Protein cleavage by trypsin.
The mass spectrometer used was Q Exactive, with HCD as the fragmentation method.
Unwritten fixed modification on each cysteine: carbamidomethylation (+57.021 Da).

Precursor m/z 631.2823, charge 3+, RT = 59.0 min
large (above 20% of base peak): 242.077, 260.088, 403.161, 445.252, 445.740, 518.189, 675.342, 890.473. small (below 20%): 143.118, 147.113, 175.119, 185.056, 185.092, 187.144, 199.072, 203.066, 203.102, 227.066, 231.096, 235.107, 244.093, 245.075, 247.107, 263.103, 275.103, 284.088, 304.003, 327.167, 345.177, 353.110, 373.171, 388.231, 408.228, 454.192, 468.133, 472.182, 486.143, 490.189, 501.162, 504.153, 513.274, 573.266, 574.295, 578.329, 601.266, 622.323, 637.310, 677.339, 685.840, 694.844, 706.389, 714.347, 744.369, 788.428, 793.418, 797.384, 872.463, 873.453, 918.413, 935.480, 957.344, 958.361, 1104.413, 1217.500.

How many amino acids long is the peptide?
Length: 19 residues.

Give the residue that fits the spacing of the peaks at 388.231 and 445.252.
The spacing comes out at 57.021. That corresponds to glycine (G), residue mass 57.021.

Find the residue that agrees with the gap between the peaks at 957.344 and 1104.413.
They sit 147.069 apart, and that matches phenylalanine (F) (residue mass 147.068).

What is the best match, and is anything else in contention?
1. EDGSDPPSGDFLTEGGGVR | 0.99

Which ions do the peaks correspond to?
175.119 = y1, 388.231 = y4, 445.252 = y5, 574.295 = y6, 675.342 = y7, 788.428 = y8, 694.844 = y14++, 245.075 = b2, 504.153 = b5, 957.344 = b10, 1104.413 = b11, 1217.500 = b12, 637.310 = y13-H2O++, 685.840 = y14-H2O++, 227.066 = b2-H2O, 284.088 = b3-H2O, 486.143 = b5-H2O, 242.077 = internal-DGS-H2O, 244.093 = internal-EGG, 260.088 = internal-DGS, 454.192 = internal-PPSGD, 601.266 = internal-PPSGDF

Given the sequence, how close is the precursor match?
m/z calculated: 631.2817. Resulting error: +1.0 ppm.

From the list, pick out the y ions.
y1, y4, y5, y6, y7, y8 and y14.

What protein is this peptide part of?
Fibrinogen alpha chain (FGA, P02672), residues 20 to 38.

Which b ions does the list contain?
b2, b5, b10, b11 and b12.